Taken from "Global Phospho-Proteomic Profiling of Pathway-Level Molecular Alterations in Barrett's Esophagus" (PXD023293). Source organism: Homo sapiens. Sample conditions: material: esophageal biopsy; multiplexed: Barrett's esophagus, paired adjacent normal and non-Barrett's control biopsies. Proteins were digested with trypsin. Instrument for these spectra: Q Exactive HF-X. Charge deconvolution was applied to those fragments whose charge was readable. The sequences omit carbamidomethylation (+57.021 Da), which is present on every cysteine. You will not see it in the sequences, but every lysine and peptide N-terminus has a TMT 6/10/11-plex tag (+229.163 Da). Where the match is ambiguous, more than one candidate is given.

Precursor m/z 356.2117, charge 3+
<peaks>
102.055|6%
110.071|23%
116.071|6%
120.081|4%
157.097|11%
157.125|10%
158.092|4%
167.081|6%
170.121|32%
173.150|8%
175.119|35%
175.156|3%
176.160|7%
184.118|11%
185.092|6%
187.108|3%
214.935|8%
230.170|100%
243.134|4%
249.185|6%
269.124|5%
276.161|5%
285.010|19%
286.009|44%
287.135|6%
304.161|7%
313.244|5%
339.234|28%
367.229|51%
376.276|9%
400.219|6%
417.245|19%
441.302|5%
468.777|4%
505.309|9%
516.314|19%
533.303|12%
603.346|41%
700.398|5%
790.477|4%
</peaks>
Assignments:
175.119  y1
304.161  y2
417.245  y3
516.314  y4
603.346  y5
700.398  y6
367.229  b1
184.118  b1(2+)
276.161  b3(2+)
158.092  y1-NH3
287.135  y2-NH3
400.219  y3-NH3
533.303  b3-H2O
339.234  a1
157.097  int. PS-CO
167.081  int. PS-H2O
185.092  int. PS
187.108  int. SV
243.134  int. LE
102.055  Imm-E
110.071  Imm-H
230.170  cleaved tag
Best hit: HPSVLER - confident
Mods: only the fixed ones | Theoretical neutral mass: 1065.6134 Da | Precursor error: -0.1 ppm | Matched intensity: 69% | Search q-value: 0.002 | Species: Homo sapiens | Residues whose order the peaks leave open: none